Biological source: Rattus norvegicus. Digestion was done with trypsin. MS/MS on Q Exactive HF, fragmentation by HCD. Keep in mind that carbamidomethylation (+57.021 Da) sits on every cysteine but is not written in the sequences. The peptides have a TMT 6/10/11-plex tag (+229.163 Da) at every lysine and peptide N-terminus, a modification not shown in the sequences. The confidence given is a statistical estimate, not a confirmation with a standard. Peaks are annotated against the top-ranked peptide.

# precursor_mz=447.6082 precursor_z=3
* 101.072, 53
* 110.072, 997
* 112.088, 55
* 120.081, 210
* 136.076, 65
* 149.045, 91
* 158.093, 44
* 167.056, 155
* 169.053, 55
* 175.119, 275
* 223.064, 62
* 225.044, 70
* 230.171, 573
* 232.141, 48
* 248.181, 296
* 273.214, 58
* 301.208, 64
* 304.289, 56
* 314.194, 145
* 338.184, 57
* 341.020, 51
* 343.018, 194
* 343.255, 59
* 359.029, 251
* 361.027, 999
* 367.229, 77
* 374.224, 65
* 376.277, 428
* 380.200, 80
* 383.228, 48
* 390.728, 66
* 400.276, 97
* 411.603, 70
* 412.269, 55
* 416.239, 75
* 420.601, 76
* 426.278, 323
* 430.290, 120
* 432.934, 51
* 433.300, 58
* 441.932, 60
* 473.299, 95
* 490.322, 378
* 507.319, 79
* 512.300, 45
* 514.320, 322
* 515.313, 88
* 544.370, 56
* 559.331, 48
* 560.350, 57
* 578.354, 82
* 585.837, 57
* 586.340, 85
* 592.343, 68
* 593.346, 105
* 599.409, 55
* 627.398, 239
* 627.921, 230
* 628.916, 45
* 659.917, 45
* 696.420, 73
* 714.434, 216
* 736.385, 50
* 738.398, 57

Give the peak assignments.
imm(H): 110.072
whole tag: 230.171
y3^2: 314.194
internal-LSH: 338.184
y1: 376.277
b2: 400.276
parent-NH3^3: 441.932
y2-NH3: 473.299
y2: 490.322
b3: 514.320
a4: 599.409
b4: 627.398
b5-H2O: 696.420
b5: 714.434

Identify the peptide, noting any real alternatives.
GLNLSHNK
Est. probability: 99%

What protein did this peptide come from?
PH domain leucine-rich repeat-containing protein phosphatase 2 (Phlpp2, D4A254), residues 339 to 346.

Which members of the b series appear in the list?
b2, b3, b4 and b5.

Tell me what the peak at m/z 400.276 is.
That peak, m/z 400.276, is b2: the first 2 residues (GL), charge 1+.